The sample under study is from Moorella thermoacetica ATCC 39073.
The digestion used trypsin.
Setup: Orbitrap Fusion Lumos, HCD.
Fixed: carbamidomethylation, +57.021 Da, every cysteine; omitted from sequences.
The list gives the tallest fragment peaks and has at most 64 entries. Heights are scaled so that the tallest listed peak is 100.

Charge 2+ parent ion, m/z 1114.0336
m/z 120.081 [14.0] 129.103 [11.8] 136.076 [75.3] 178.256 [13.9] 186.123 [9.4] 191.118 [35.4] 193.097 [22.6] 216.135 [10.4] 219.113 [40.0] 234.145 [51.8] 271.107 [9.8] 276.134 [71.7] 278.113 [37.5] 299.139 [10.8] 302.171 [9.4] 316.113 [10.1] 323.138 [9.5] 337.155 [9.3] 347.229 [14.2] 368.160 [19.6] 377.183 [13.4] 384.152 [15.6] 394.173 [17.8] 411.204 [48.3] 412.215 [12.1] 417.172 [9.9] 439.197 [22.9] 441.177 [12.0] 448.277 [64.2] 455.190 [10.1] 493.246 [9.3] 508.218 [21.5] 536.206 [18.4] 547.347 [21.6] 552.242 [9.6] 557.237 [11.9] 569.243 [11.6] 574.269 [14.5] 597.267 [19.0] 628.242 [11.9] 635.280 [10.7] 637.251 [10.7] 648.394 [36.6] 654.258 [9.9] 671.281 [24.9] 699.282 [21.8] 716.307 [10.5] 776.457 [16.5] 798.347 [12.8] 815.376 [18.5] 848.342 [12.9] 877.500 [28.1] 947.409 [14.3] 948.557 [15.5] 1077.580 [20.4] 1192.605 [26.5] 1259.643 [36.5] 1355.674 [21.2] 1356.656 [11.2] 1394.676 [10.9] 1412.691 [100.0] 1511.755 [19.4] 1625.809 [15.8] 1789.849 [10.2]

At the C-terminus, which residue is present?
K, lysine.

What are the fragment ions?
y2 (234.145), y3 (347.229), y4 (448.277), y5 (547.347), y6 (648.394), y7 (776.457), y8 (877.500), y10 (1077.580), y11 (1192.605), y12 (1355.674), y13 (1412.691), y14 (1511.755), y15 (1625.809), b2 (219.113), b3 (276.134), b4 (439.197), b6 (716.307), b7 (815.376), y1-H2O (129.103), y2-H2O (216.135), y13-H2O (1394.676), b6-NH3 (699.282), b7-NH3 (798.347), a2 (191.118), a4 (411.204), YN internal (278.113), TVT internal (302.171), DEA internal (316.113), FGY internal (368.160), YNV internal (377.183), YYN internal (441.177), F immonium (120.081), Y immonium (136.076)

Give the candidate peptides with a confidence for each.
AFGYYNVGYDEATQTVTISK, 99%

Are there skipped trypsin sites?
No, none.